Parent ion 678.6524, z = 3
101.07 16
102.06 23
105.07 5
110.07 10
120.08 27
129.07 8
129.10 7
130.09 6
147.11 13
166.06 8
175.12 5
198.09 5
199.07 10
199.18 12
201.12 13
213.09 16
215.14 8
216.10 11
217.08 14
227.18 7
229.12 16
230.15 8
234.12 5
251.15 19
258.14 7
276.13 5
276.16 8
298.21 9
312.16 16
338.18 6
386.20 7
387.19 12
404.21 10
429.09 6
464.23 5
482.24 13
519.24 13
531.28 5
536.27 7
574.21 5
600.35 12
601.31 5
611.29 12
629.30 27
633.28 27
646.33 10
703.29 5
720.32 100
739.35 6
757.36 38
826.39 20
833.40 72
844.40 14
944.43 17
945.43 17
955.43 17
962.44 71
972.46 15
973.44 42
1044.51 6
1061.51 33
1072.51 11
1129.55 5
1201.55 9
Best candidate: IHSGSFQSQ[+0.9840]VELSNDQEK
Reliability: 98%
Mods: deamidation on Q9 | Mass error: +0.8 ppm | Backbone bonds with an ion: 15 of 17 | Protein: Apolipoprotein B-100 (APOB, P04114) | Location: 3639-3656 | Species: Homo sapiens | Measured neutral mass: 2032.935 Da | Residues whose order the peaks leave open: I1-H2, G4-S5
Assigned peaks: 147.11 [y_1], 276.16 [y_2], 404.21 [y_3], 519.24 [y_4], 633.28 [y_5], 720.32 [y_6], 833.40 [y_7], 962.44 [y_8], 1061.51 [y_9], 251.15 [b_2], 338.18 [b_3], 482.24 [b_5], 629.30 [b_6], 757.36 [b_7], 844.40 [b_8], 973.44 [b_9], 1072.51 [b_10], 1201.55 [b_11], 129.10 [y_1-H2O], 130.09 [y_1-NH3], 258.14 [y_2-H2O], 386.20 [y_3-H2O], 387.19 [y_3-NH3], 703.29 [y_6-NH3], 464.23 [b_5-H2O], 611.29 [b_6-H2O], 739.35 [b_7-H2O], 826.39 [b_8-H2O], 955.43 [b_9-H2O], 601.31 [a_6], 1044.51 [a_10], 198.09 [internal QS-H2O], 199.07 [internal SQ[+0.9840]-H2O], 201.12 [internal LS], 216.10 [internal QS], 217.08 [internal SQ[+0.9840]], 229.12 [internal Q[+0.9840]V], 276.13 [internal FQ], 101.07 [imm(Q)], 102.06 [imm(E)], 110.07 [imm(H)], 120.08 [imm(F)]

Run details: The sample under study is from Homo sapiens. Conditions of this sample: clinical group: histologically normal; time: adult; material: monocytes; extract: SDS-PAGE gel protein fractionation; method: gel fractionation, LTQ Orbitrap Velos; fraction: 18. Protease for the digest: trypsin. Fragmentation used: HCD.